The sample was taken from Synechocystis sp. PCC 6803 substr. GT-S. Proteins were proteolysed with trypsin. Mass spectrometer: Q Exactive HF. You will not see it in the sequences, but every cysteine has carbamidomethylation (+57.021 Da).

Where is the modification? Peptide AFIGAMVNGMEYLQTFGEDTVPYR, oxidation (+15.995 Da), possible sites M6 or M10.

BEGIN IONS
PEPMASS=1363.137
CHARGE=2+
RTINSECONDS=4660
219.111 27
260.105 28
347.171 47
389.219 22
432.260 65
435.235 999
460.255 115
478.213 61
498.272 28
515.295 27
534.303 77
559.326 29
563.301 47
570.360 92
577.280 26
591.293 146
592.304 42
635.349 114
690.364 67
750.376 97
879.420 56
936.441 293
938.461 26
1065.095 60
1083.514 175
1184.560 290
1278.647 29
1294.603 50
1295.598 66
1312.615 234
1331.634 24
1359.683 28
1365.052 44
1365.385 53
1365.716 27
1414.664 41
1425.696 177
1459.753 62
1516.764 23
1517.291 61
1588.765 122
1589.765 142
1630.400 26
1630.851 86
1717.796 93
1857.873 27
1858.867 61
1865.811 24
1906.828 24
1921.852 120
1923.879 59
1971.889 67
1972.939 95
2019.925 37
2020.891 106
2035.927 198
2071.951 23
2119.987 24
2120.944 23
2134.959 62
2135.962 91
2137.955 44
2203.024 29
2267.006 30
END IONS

b6 at 591.293, y16 at 1921.852 and y17 at 2035.927 can be matched with the modification on M10, but not with it on M6. M10 is the modified position, so the peptide reads AFIGAMVNGM(ox)EYLQTFGEDTVPYR.

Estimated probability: 99%
Assignments: b2 = 219.111; int. GAM = 260.105; b4 = 389.219; a5 = 432.260; y3 = 435.235; b5 = 460.255; y4 = 534.303; a6 = 563.301; b6 = 591.293; y5 = 635.349; b7 = 690.364; y6 = 750.376; y7 = 879.420; y8 = 936.441; y9 = 1083.514; y10 = 1184.560; y11-H2O = 1294.603; y11-NH3 = 1295.598; y11 = 1312.615; y12 = 1425.696; y13 = 1588.765; y13 13C = 1589.765; y14 = 1717.796; y16-CH4SO = 1857.873; y16 = 1921.852; y17 = 2035.927; y18 = 2134.959; y18 13C = 2135.962